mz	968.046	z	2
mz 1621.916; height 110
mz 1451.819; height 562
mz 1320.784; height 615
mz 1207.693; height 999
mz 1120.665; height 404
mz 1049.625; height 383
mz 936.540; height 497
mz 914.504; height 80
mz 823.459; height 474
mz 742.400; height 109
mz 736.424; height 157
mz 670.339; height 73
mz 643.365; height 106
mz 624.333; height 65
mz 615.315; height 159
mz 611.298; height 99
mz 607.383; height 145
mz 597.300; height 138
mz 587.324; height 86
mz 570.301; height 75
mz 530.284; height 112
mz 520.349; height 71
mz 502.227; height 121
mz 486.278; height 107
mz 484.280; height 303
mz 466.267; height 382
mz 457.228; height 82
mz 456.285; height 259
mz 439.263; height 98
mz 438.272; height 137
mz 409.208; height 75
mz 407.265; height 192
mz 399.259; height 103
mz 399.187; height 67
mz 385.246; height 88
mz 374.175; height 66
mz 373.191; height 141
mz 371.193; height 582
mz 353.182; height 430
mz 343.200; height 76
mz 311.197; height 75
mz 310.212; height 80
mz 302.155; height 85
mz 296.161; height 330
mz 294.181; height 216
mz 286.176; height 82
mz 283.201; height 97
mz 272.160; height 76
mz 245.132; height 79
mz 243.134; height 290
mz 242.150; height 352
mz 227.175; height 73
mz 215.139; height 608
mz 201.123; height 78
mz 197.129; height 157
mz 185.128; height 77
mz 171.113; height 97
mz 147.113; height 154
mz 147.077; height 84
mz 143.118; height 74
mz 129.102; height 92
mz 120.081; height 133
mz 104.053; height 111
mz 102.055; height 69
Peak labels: none made
Suggested sequence: unidentified

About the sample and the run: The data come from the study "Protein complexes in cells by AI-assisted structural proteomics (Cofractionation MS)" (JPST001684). This one is from Bacillus subtilis subsp. subtilis str. 168. Experimental condition: strain: 168. Digestion: trypsin. The instrument in this experiment was Q Exactive.